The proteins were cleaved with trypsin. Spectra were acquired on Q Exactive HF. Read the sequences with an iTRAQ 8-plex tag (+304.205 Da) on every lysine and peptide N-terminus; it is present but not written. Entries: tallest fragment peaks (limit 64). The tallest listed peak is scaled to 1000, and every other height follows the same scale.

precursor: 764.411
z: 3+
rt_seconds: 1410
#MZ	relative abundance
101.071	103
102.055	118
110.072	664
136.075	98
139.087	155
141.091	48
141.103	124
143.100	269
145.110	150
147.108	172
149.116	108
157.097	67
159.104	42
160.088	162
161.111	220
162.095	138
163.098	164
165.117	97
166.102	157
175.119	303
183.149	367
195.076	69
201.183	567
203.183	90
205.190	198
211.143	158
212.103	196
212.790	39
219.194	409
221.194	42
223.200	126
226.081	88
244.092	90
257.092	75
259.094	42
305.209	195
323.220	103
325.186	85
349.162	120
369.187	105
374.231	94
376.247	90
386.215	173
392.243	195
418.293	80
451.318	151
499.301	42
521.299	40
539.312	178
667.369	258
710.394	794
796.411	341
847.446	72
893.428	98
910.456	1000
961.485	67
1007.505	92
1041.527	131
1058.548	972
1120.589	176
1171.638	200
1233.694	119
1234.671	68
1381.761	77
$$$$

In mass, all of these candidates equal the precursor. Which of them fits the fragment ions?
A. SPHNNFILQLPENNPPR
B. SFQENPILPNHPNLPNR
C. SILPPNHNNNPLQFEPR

The answer is B. Number of matched b and y ions: 2 for A, 17 for B and 2 for C.

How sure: 99%
Peak labels:
immonium Q 101.071
immonium E 102.055
immonium H 110.072
y1 175.119
internal PI-CO 183.149
internal PI 211.143
internal NP 212.103
internal EN-H2O 226.081
internal EN 244.092
tag ion 305.209
internal NPI 325.186
internal PNH 349.162
y3-NH3 369.187
y3 386.215
b1 392.243
y4 499.301
b2-H2O 521.299
b2 539.312
b3 667.369
y6 710.394
b4 796.411
y7 847.446
b5-NH3 893.428
b5 910.456
y8 961.485
b6 1007.505
y9-NH3 1041.527
y9 1058.548
b7 1120.589
y10 1171.638
b8 1233.694
y12 1381.761